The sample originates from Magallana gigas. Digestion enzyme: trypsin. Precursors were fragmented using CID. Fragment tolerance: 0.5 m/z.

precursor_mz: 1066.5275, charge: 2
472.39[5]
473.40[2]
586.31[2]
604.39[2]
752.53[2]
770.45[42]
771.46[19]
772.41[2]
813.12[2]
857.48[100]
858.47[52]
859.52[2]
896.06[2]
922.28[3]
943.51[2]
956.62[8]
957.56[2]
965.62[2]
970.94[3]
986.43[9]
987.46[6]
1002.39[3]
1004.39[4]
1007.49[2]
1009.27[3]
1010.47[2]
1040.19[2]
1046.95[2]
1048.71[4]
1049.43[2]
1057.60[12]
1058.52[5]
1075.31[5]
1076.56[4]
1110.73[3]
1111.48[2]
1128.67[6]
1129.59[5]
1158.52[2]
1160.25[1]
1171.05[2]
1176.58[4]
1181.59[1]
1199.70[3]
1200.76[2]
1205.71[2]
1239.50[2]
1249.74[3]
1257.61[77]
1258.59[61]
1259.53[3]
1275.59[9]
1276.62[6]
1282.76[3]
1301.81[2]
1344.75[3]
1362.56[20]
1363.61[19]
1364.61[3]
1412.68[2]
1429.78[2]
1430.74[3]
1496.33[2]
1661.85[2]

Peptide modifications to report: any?
Yes. On the peptide: acetylation on the N-terminus.

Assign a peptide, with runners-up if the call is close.
(ac)-ASSASTGVETAATVSPSNPSLR (99%)

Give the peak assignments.
472.39 = y4; 473.40 = y4 isotope; 604.39 = b7; 770.45 = y7; 771.46 = y7 isotope; 857.48 = y8; 858.47 = y8 isotope; 956.62 = y9; 957.56 = y9 isotope; 986.43 = b11-H2O; 1004.39 = b11; 1110.73 = y11-H2O; 1128.67 = y11; 1129.59 = y11 isotope; 1158.52 = b13-H2O; 1176.58 = b13; 1199.70 = y12; 1200.76 = y12 isotope; 1257.61 = b14-H2O; 1258.59 = b14-H2O isotope; 1275.59 = b14; 1276.62 = b14 isotope; 1282.76 = y13-H2O; 1344.75 = b15-H2O; 1362.56 = b15; 1363.61 = b15 isotope; 1412.68 = y14-NH3

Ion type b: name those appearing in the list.
b7, b11, b13, b14 and b15.

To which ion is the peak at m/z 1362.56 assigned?
m/z: 1362.56 | Ion: b15 | Description: the first 15 residues (ASSASTGVETAATVS), charge 1+

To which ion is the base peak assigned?
Peak at m/z 857.48, assigned y8: the last 8 residues (SPSNPSLR), charge 1+.